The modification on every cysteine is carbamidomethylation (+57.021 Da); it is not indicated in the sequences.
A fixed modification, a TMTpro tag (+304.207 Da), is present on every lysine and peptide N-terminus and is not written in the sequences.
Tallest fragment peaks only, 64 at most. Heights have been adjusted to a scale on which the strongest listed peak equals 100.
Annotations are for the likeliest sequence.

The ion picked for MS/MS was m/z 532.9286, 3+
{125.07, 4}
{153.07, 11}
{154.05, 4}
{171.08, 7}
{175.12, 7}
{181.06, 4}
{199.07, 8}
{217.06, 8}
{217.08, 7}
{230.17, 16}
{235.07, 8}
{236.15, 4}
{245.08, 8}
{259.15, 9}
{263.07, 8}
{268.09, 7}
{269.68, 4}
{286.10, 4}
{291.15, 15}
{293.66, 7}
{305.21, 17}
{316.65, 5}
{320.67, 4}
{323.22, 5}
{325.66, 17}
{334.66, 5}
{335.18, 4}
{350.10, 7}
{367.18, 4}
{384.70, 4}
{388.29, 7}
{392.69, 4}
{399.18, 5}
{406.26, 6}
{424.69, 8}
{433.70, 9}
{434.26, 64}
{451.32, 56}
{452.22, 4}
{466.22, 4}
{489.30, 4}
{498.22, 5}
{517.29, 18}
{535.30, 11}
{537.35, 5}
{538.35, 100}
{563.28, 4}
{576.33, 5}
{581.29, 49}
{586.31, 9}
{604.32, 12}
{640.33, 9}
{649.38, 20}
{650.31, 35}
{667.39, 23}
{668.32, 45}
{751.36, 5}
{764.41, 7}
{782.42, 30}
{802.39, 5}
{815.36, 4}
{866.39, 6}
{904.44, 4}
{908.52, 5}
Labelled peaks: y1 at 451.32; y2 at 538.35; y2++ at 269.68; y3 at 667.39; y4 at 782.42; b1 at 434.26; b2 at 581.29; b3 at 668.32; b4 at 815.36; y3-H2O at 649.38; y4-H2O at 764.41; b2-CH4SO at 517.29; b2-H2O at 563.28; b3-CH4SO at 604.32; b3-H2O at 650.31; b4-CH4SO at 751.36; b5-CH4SO at 866.39; a1 at 406.26; a3 at 640.33; internal ES-H2O at 199.07; internal M(ox)S-H2O at 217.06; internal ES at 217.08; internal M(ox)S at 235.07; internal DE at 245.08; internal M(ox)D at 263.07; internal SM(ox)D at 350.10; intact tag at 305.21
Best candidate: EM(ox)SM(ox)DESK
P(correct): 0.99
Formula: C52[13C]14H111N11[15N]4O25S2; Precursor error: -1.8 ppm; Explained intensity: 70%; Backbone bonds with an ion: 7 of 7; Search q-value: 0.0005; Source protein: Leiomodin-1 (LMOD1, P29536); Organism: Homo sapiens; Observed mass: 1595.764 Da; Order not fixed by the main ion series: none

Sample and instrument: The sample derives from Homo sapiens. Digest: trypsin. MS/MS on Orbitrap Exploris 480, fragmentation by HCD.